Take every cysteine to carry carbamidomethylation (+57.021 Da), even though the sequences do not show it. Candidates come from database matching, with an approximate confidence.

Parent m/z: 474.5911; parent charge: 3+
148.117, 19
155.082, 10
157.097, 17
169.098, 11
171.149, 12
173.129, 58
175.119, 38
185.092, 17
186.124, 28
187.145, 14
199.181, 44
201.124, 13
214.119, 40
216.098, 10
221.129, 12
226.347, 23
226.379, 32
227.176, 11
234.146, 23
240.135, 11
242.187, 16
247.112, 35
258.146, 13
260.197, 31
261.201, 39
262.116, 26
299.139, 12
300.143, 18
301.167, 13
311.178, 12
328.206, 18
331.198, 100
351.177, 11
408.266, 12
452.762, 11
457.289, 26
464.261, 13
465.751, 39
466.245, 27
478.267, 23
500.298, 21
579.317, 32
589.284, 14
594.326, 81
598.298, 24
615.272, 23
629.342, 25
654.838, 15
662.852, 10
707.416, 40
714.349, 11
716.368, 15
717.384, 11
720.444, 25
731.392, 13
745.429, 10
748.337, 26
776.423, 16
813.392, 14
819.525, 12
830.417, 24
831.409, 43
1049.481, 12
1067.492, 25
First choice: LLKEETETFPSK [0.99]
Modifications: none
Chemical formula: C64H104N14O22
Calculated mass: 1420.7450 Da
Explained intensity: 22%
Bond coverage: 7 of 11
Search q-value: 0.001
Measured neutral mass: 1420.751 Da
Residues the ladder does not order: E4-E7, S11-K12
Assigned peaks:
157.10	y3-H2O^2
199.18	a2
227.18	b2
234.15	y2
331.20	y3
478.27	y4
579.32	y5
598.30	y10^2
654.84	y11^2
1049.48	y9-H2O
1067.49	y9

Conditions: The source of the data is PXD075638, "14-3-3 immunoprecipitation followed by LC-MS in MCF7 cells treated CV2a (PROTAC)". Organism: Homo sapiens. The study tests whether a molecular glue-based PROTAC (CV2a), linking a 14-3-3/ERα stabilizer to a VHL ligand, stabilizes the 14-3-3/ERα complex in cells. MCF7 cells were treated with vehicle (DMSO) or 10 µM CV2a for 6 or 24 h, and endogenous 14-3-3 was immunoprecipitated and its interactors were profiled by label-free LC-MS/MS. Experimental condition: strain: MCF7; material: cells; extract: pan-14-3-3 immunoprecipitation. Proteolysis was carried out with trypsin. Instrument = Orbitrap Exploris 480; fragmentation = HCD.